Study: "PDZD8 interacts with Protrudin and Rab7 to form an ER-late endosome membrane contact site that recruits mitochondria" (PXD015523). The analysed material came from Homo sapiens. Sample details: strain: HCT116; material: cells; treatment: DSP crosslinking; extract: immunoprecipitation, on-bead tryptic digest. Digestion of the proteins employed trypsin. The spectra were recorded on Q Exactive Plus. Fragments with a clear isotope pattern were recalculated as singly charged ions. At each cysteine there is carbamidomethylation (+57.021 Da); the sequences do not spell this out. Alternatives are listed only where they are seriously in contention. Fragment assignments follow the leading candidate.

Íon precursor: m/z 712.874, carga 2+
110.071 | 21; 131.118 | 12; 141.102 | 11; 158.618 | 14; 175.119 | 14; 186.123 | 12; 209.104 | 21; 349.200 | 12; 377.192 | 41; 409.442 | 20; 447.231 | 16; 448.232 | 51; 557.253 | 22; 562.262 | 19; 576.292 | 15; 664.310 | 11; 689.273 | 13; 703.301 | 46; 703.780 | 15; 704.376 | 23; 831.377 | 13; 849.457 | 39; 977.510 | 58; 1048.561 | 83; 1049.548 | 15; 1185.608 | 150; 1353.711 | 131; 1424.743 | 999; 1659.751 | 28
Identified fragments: y1 175.119, y7 849.457, y8 977.510, y9 1048.561, y10 1185.608, y12 1353.711, b4 377.192, b5 448.232, b6 576.292, a2 141.102, a4 349.200, precursor 1424.743, immonium H 110.071
Rank 1: APAHAQSFLAQQR
Probability correct: 99%
Molecular formula: C62H97N21O18
Monoisotopic mass: 1423.7320 Da
Intensity explained: 84%
Cleavages seen: 6 of 12
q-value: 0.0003
From protein: Protein Hook homolog 2 (HOOK2, Q96ED9)
Position in protein: 683-695
Organism: Homo sapiens
Neutral mass: 1423.733 Da
Order not shown by the fragments: P2-A3, S7-Q12